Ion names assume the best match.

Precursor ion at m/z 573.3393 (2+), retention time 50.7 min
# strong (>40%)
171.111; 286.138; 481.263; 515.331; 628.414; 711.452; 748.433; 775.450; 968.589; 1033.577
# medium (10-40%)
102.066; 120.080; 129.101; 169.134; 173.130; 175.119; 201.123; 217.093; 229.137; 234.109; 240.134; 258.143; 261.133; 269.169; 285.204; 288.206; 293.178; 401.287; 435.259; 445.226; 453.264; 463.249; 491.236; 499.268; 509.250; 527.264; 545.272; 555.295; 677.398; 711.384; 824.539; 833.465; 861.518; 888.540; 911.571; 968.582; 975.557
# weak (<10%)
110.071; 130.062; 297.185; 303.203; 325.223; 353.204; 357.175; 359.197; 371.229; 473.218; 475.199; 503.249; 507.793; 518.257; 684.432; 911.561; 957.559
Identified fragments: 171.11 -> b2, 175.12 -> y1, 240.13 -> b3-H2O, 258.14 -> b3, 288.21 -> y2, 371.23 -> b4, 401.29 -> y3, 507.79 -> y9-H2O++, 515.33 -> y4, 518.26 -> b5, 628.41 -> y5, 711.45 -> y6-CH4SO, 775.45 -> y6, 824.54 -> y7-CH4SO, 888.54 -> y7, 911.57 -> y8-CH4SO, 957.56 -> y8-H2O, 968.59 -> y9-CH4SO, 975.56 -> y8
First choice: LGSLM(+15.99)LNILR [99%]
Molecular formula: C50H92N14O14S
Matched intensity: 43%
Neutral mass: 1144.664 Da
Order taken from the database: L1-G2

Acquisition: Peptides were produced with trypsin as the protease.